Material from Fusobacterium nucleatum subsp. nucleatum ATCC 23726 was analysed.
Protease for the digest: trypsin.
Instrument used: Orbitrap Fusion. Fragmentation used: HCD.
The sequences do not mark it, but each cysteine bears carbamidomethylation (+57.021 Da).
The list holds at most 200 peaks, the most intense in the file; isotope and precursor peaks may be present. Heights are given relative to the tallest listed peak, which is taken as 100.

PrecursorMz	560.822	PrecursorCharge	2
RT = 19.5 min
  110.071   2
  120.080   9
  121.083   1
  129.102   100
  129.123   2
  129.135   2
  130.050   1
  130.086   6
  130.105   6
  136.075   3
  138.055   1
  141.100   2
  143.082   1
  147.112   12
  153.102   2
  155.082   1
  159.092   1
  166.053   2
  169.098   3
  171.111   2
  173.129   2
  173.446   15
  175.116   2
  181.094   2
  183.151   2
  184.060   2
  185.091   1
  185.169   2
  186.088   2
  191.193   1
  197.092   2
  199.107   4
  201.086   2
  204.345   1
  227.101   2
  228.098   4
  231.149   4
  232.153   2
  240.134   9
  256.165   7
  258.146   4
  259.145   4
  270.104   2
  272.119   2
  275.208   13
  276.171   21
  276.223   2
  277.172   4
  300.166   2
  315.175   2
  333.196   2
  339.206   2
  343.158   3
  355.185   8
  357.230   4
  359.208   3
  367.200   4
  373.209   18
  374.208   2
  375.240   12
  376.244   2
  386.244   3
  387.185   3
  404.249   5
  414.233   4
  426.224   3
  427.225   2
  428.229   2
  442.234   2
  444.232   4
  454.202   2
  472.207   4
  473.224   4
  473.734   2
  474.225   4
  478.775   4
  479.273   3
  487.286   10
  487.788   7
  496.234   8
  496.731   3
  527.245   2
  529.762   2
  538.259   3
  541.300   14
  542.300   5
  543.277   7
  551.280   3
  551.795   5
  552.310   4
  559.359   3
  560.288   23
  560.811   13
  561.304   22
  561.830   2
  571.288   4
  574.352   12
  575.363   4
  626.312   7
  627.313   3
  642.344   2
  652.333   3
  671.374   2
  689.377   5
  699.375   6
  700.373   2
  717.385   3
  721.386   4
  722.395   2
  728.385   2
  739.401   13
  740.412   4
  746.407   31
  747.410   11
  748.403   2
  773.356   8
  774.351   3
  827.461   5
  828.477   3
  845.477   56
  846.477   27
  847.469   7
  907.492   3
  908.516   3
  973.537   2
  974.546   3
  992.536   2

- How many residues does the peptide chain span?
  Peptide length = 10 residues.

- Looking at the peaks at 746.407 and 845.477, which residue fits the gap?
  The step is 99.070; valine (V) has residue mass 99.068 and matches it.

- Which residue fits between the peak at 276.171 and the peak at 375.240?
  Subtraction gives 99.069, which matches the residue mass of valine (V) (99.068).

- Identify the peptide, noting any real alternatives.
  {"FKVGDGIEKK": "99%"}

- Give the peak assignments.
  120.08  imm(F)
121.08  imm(F) iso1
129.10  y1-H2O
130.09  y1-NH3
147.11  y1
259.15  b2-NH3
275.21  y2
276.17  b2
277.17  b2 iso1
343.16  internal-GDGI
357.23  b3-H2O
375.24  b3
376.24  b3 iso1
386.24  y3-H2O
404.25  y3
414.23  y8-H2O++
478.78  y9-NH3++
479.27  y9-NH3++ iso1
487.29  y9++
487.79  y9++ iso1
552.31  prec-NH3++
574.35  y5
671.37  y6-H2O
689.38  y6
699.38  b7-H2O
700.37  b7-H2O iso1
717.39  b7
728.39  y7-H2O
746.41  y7
747.41  y7 iso1
827.46  y8-H2O
845.48  y8
846.48  y8 iso1
974.55  b9

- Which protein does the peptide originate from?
  Elongation factor Ts (tsf, D5RFA6), residues 277 to 286.

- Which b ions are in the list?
  b2, b3, b7 and b9.

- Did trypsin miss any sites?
  The number of missed sites is 2: after K2 and K9.

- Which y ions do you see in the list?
  y1, y2, y3, y5, y6, y7, y8 and y9.